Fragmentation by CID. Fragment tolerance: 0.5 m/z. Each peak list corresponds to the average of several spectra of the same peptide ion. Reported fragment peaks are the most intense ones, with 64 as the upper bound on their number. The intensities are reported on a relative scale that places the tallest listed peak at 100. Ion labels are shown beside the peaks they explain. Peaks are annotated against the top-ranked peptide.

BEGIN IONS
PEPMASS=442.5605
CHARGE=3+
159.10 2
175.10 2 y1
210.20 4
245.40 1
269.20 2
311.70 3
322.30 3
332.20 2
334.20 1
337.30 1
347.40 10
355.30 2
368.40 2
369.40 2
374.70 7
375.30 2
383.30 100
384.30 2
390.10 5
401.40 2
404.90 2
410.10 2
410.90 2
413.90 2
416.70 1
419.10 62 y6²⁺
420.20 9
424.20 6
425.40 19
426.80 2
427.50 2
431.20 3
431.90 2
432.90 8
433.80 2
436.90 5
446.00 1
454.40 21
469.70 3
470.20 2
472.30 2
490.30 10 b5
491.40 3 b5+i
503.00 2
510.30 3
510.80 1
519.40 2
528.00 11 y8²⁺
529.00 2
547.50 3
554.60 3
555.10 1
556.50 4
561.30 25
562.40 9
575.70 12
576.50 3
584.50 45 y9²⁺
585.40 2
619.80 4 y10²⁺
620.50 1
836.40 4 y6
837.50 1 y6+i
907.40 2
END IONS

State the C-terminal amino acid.
Residue: arginine (R).

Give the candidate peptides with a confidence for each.
SAICDWLKFSR (high, 99%)